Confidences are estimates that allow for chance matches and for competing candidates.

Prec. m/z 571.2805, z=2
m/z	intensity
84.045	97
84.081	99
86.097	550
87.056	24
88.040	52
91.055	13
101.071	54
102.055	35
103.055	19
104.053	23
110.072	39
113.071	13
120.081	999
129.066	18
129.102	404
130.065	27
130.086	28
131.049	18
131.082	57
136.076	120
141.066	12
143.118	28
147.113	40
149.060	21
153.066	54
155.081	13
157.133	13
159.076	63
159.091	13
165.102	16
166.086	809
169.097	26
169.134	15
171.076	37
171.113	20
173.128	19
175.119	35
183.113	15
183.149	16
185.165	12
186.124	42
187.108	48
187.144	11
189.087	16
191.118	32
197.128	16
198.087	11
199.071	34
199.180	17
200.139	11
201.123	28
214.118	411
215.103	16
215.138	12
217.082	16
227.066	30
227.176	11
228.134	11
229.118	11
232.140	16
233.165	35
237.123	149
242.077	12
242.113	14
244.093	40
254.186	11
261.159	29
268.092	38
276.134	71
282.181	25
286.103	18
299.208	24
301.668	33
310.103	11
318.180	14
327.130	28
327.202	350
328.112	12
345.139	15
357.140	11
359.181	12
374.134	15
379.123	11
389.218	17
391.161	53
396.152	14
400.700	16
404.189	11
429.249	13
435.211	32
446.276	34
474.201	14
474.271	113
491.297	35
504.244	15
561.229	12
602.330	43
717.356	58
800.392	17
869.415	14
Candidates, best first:
1) [Carbamidomethyl]-VGLFQDTSAF	75%
Annotated peaks: imm(Q-NH3) = 84.05, imm(L/I) = 86.10, imm(D) = 88.04, imm(Q) = 101.07, imm(F) = 120.08, a1 = 129.10, int. SA-CO = 131.08, int. SA-H2O = 141.07, int. GL-CO = 143.12, int. SA = 159.08, y1 = 166.09, int. TS-H2O = 171.08, int. GL = 171.11, a2 = 186.12, int. TS = 189.09, int. DT-H2O = 199.07, b2 = 214.12, int. DT = 217.08, int. LF-CO = 233.17, y2 = 237.12, int. QD = 244.09, int. LF = 261.16, int. FQ = 276.13, a3 = 299.21, int. GLF = 318.18, int. QDT-H2O = 327.13, b3 = 327.20, int. QDT = 345.14, int. LFQ = 389.22, int. FQD = 391.16, a4 = 446.28, b4 = 474.27, int. LFQD = 504.24, b5 = 602.33, b6 = 717.36, b7-H2O = 800.39

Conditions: Species sampled: Aliivibrio salmonicida LFI1238. The sample: strain: LFI1238; medium: minimal medium with 1% beta-chitin as sole carbon source; time: mid-exponential phase. Peptides were generated by digestion with trypsin. How were the spectra acquired? On Q Exactive, using HCD.